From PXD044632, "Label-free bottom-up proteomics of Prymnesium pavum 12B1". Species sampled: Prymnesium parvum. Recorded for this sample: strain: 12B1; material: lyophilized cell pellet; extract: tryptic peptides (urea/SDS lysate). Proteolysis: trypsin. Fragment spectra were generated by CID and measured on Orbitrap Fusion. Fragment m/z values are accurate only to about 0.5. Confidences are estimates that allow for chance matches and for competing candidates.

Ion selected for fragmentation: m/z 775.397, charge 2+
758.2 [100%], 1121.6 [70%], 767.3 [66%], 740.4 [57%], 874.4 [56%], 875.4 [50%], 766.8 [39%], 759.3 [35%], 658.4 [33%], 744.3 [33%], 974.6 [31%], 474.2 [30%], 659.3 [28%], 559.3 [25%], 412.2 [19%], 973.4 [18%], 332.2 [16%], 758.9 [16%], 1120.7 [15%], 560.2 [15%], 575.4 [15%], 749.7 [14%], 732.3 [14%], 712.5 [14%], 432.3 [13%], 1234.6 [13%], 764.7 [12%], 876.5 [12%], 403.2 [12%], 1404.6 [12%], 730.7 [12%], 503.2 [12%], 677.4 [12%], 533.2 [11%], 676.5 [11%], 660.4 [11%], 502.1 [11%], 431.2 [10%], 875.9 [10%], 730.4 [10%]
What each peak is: 332.2: y3; 403.2: y4; 474.2: y5; 575.4: y6; 874.4: y9; 973.4: y10; 1120.7: y11; 676.5: b7; 412.2: b5-H2O; 559.3: b6-H2O; 658.4: b7-H2O; 766.8: p-H2O++; 767.3: p-NH3++
Assignment: TGGTIFVGNQTAAANK
Certainty: 90%
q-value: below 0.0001; Source protein: protein-tyrosine-phosphatase (AB1Y20_001723, A0AB34KBN8); Location: 43-58; Organism: Prymnesium parvum; Precursor neutral mass: 1548.779 Da; Order not shown by the fragments: T1-I5, G8-Q10, A14-K16